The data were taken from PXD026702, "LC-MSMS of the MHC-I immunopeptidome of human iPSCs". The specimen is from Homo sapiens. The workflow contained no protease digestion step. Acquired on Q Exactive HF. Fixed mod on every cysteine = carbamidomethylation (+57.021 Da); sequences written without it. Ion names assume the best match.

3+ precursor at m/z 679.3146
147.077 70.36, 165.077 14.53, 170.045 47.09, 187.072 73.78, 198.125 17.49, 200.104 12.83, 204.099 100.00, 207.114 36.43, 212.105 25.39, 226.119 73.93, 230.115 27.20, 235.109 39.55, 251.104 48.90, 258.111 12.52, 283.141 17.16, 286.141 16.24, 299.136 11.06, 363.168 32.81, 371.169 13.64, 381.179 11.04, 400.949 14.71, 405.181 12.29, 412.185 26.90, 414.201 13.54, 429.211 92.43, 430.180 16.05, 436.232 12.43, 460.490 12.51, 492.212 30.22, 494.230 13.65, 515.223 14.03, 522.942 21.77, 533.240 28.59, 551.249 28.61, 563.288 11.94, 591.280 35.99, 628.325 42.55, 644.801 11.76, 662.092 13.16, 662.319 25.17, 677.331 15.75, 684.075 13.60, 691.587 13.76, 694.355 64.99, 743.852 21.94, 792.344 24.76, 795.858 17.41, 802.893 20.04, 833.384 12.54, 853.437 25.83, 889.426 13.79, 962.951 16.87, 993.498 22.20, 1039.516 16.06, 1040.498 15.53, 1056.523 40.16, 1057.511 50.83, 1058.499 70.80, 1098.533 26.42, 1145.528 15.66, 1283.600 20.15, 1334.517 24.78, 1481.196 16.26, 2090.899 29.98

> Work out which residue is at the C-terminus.
That is glutamine (Q).

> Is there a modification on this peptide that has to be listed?
Yes, this peptide has oxidation on M9.

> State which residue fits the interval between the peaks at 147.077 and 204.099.
The gap comes to 57.022. The residue that fits is glycine (G), residue mass 57.021.

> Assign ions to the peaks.
147.077 [y1 +Q] | 204.099 [y2 +G] | 429.211 [y4 +PQ] | 694.355 [y7 +PPA] | 1056.523 [y10 +PQH] | 235.109 [b2 +YA] | 363.168 [b3 +Q] | 551.249 [b5 +TS] | 833.384 [b8 +PQG] | 187.072 [y2-NH3] | 412.185 [y4-NH3] | 677.331 [y7-NH3] | 533.240 [b5-H2O] | 795.858 [b15-NH3²⁺] | 207.114 [a2] | 283.141 [int. PQG] | 286.141 [int. TSP] | 414.201 [int. QTSP] | 430.180 [int. PQGM(+15.99)] | 628.325 [int. PQHPPA]

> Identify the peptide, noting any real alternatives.
1. YAQTSPQGM(+15.99)PQHPPAPQGQ - confident, 99%

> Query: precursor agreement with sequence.
Taking 679.3145 as the calculated m/z, the error equals +0.1 ppm.

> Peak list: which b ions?
b2, b3, b5 and b8.

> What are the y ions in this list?
y1, y2, y4, y7 and y10.